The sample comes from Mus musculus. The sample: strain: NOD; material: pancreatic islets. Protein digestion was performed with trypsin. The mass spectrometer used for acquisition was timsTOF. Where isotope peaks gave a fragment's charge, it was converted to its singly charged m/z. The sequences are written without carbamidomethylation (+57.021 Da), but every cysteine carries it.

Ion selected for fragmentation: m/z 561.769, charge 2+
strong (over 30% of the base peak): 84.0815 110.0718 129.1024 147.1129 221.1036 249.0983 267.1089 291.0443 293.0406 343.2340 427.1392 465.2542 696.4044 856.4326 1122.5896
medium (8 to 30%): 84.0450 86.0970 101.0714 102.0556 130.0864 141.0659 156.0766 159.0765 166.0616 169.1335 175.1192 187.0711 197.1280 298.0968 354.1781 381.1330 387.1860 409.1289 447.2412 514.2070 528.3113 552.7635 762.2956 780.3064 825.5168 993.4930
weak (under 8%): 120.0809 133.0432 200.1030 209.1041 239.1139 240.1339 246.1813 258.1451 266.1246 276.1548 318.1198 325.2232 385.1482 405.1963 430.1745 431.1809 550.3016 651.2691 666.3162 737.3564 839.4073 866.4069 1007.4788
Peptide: EHCPAGQPVK (0.99)
Mods: only the fixed ones
Chemical formula: C47H75N15O15S
Calculated mass: 1121.5288 Da
Backbone bonds with an ion: 7 of 9
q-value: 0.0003
Protein match: Pre-mRNA-processing-splicing factor 8 (Prpf8, Q99PV0)
Protein positions: 433-442
Measured neutral mass: 1121.523 Da
Residues the ladder does not order: P4-A5, G6-Q7
Assigned peaks: 84.05 = E-H2O immonium, 84.08 = K-NH3 immonium, 101.07 = Q immonium, 102.06 = a1, 110.07 = H immonium, 129.10 = y1-H2O, 130.09 = y1-NH3, 133.04 = C(cam) immonium, 147.11 = y1, 169.13 = int. PV-CO, 197.13 = int. PV, 239.11 = a2, 246.18 = y2, 249.10 = b2-H2O, 267.11 = b2, 298.10 = int. HC, 325.22 = y3-H2O, 343.23 = y3, 354.18 = int. PAGQ, 409.13 = b3-H2O, 427.14 = b3, 430.17 = b8-H2O++, 528.31 = y5, 550.30 = int. PAGQPV, 552.76 = prec-H2O++, 696.40 = y7, 762.30 = b7-H2O, 780.31 = b7, 839.41 = y8-NH3, 856.43 = y8, 993.49 = y9